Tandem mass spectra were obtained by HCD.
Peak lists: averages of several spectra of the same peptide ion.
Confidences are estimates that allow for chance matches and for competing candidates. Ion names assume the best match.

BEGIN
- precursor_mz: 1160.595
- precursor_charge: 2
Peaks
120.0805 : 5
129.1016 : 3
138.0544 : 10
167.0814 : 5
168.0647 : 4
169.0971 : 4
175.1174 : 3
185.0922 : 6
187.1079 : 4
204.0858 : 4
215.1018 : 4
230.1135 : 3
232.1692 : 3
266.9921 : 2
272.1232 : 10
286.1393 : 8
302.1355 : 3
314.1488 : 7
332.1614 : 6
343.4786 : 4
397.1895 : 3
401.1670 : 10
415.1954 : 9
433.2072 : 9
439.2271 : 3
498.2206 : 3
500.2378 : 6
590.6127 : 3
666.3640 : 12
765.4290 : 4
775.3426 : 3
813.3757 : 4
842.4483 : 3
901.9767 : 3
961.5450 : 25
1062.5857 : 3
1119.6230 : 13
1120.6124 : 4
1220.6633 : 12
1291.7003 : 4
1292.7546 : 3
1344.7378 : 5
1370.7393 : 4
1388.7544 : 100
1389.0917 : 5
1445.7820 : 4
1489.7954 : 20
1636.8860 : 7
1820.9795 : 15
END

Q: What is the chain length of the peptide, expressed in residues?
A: It contains 23 residues.

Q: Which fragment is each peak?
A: [(175.1174, "y1"), (439.2271, "y3"), (666.3640, "y6"), (765.4290, "y7"), (961.5450, "y9"), (1062.5857, "y10"), (1119.6230, "y11"), (1220.6633, "y12"), (1291.7003, "y13"), (1388.7544, "y14"), (1489.7954, "y15"), (1636.8860, "y16"), (1820.9795, "y18"), (215.1018, "b2"), (272.1232, "b3"), (500.2378, "b5"), (1370.7393, "y14-18"), (901.9767, "y18-18^2"), (813.3757, "b8-18"), (187.1079, "a2"), (167.0814, "internal PS-18"), (169.0971, "internal PA"), (185.0922, "internal PS"), (230.1135, "internal ATG"), (286.1393, "internal DGL"), (314.1488, "internal PSF-18"), (332.1614, "internal PSF"), (401.1670, "internal DGLD"), (433.2072, "internal PSFT"), (120.0805, "imm F"), (1120.6124, "y11 iso1")]

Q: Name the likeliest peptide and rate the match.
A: {"VDGLDPSFTPATGTPVVGGLTYR": 0.99}

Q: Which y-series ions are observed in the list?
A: y1, y3, y6, y7, y9, y10, y11, y12, y13, y14, y15, y16 and y18.

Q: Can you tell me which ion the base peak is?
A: At m/z 1388.7544 the ion is y14, which denotes the last 14 residues (PATGTPVVGGLTYR), charge 1+.

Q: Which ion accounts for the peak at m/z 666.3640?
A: m/z 666.3640 is assigned as y6, that is, the last 6 residues (GGLTYR), charge 1+.